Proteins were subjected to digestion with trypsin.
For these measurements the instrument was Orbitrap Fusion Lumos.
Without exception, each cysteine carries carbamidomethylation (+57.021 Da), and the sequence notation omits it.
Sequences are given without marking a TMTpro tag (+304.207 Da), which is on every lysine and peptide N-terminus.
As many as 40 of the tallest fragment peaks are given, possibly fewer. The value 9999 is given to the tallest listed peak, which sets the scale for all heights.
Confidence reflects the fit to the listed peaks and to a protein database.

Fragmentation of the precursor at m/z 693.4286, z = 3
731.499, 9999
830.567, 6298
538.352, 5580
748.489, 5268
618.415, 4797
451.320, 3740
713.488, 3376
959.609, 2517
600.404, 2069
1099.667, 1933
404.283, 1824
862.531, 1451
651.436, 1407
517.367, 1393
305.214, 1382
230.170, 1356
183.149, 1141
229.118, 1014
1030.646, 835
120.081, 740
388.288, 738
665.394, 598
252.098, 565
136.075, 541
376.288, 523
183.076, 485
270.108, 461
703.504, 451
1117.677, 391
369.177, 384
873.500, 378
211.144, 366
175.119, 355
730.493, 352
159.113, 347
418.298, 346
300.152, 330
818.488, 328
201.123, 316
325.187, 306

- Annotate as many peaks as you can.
  451.320 y1 +K, 538.352 y2 +S, 651.436 y3 +I, 748.489 y4 +P, 862.531 y5 +N, 404.283 b1 +V, 517.367 b2 +L, 618.415 b3 +T, 731.499 b4 +I, 830.567 b5 +V, 959.609 b6 +E, 1030.646 b7 +A, 1117.677 b8 +S, 665.394 y10-H2O(2+), 600.404 b3-H2O, 713.488 b4-H2O, 1099.667 b8-H2O, 376.288 a1, 703.504 a4, 183.149 int. PI-CO, 201.123 int. IS, 211.144 int. PI, 229.118 int. VE, 325.187 int. NPI, 305.214 cleaved tag

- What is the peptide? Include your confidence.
  #1 VLTIVEASVNPISK	99%

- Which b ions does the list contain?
  b1, b2, b3, b4, b5, b6, b7 and b8.